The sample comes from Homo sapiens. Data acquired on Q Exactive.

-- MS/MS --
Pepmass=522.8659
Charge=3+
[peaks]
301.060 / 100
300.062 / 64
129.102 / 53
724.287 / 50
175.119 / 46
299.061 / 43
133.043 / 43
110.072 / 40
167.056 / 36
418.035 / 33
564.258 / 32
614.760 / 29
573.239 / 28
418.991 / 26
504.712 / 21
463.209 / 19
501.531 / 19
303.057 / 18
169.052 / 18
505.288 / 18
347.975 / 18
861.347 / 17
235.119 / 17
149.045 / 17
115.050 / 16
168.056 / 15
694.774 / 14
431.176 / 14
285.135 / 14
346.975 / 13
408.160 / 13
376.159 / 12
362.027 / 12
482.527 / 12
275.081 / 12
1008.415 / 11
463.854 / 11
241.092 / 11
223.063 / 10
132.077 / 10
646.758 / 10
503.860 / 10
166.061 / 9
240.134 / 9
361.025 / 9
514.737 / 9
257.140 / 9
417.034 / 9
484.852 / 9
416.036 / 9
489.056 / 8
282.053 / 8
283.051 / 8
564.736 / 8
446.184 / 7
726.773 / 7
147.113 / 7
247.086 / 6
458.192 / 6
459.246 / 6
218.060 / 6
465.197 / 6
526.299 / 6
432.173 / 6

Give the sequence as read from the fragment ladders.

Given a precursor m/z of 522.8659 and a charge of 3+, the neutral mass equals 1565.576 Da.

y series (read from the C-terminus; start 19.018, water plus a proton):
y1 175.119: +156.101 = R
y3 463.209: +288.090 = a gap (could be C(+57.02) + Q, in either order)
y4 564.258: +101.049 = T
y5 724.287: +160.029 = C(+57.02)
y6 861.347: +137.060 = H
y7 1008.415: +147.068 = F
MH+ minus the last y ion: 558.17 = residues not identified by this step

With a proton (1.007) as the starting point, the b ladder from the N-terminus reads:
b? 115.050: +114.043 = a mass that would fit N, or G + G
b? 275.081: +160.031 = C(+57.02)

The complement of y 1008.415 lies 284.09 from b 275.081: a gap (could be H + M(+15.99), in either order)

Together the steps give (114.043 Da)C(+57.02)(284.09 Da)FHC(+57.02)T(288.090 Da)R, with each open stretch written as its mass.

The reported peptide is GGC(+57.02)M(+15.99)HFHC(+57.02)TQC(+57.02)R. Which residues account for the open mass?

114.043 = GG (calculated 114.043)
284.09 = M(+15.99)H (calculated 284.094)
288.090 = QC(+57.02) (calculated 288.089)
The whole peptide comes to 1565.574 Da, against 1565.576 measured.

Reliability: 99%
Marked peaks: {"H immonium": 110.07, "b2": 115.05, "C(cam) immonium": 133.04, "y1": 175.12, "a3": 247.09, "b3": 275.08, "y6++": 431.18, "int(M(+15.99)HF)": 432.17, "y3-NH3": 446.18, "y3": 463.21, "y10+++": 484.85, "precursor-CH4SO+++": 501.53, "y11+++": 503.86, "y7++": 504.71, "y4": 564.26, "y8++": 573.24, "y9-CH4SO++": 614.76, "y9++": 646.76, "y10-CH4SO++": 694.77, "y5": 724.29, "y10++": 726.77, "y6": 861.35, "y7": 1008.42}